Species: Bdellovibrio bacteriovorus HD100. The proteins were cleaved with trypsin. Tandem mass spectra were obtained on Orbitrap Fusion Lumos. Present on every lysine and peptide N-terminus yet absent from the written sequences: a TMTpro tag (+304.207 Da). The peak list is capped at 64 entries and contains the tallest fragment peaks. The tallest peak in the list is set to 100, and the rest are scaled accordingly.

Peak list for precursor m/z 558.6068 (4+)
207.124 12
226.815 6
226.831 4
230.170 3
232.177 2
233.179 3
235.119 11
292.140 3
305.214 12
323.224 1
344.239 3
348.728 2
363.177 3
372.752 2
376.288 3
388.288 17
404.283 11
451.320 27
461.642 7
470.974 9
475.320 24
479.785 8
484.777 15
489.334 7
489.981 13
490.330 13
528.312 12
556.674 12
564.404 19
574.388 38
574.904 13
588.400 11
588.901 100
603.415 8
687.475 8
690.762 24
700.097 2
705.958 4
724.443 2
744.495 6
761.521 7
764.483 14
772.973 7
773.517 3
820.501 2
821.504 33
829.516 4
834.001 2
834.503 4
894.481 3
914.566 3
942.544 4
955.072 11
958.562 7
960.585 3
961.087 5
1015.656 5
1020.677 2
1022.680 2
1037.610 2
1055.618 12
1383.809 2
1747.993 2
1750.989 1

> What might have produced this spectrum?
  VAVIGKPHGAELK (secure, 99%)

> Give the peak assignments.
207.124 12 int(PH-CO)
226.815 6 none
226.831 4 none
230.170 3 none
232.177 2 none
233.179 3 none
235.119 11 int(PH)
292.140 3 int(PHG)
305.214 12 intact tag
323.224 1 none
344.239 3 none
348.728 2 none
363.177 3 int(PHGA)
372.752 2 none
376.288 3 a1
388.288 17 none
404.283 11 b1
451.320 27 y1
461.642 7 none
470.974 9 b8+++
475.320 24 b2
479.785 8 y6++
484.777 15 none
489.334 7 none
489.981 13 b9+++
490.330 13 int(GK)
528.312 12 y7++
556.674 12 b11+++
564.404 19 y2
574.388 38 b3
574.904 13 none
588.400 11 none
588.901 100 b6++
603.415 8 int(IGK)
687.475 8 b4
690.762 24 none
700.097 2 none
705.958 4 b8++
724.443 2 int(GKPH)
744.495 6 b5
761.521 7 none
764.483 14 y4
772.973 7 y9++
773.517 3 none
820.501 2 none
821.504 33 y5
829.516 4 y10++
834.001 2 none
834.503 4 b11++
894.481 3 none
914.566 3 y12++
942.544 4 none
955.072 11 none
958.562 7 y6
960.585 3 none
961.087 5 none
1015.656 5 none
1020.677 2 none
1022.680 2 none
1037.610 2 y7-H2O
1055.618 12 y7
1383.809 2 none
1747.993 2 none
1750.989 1 none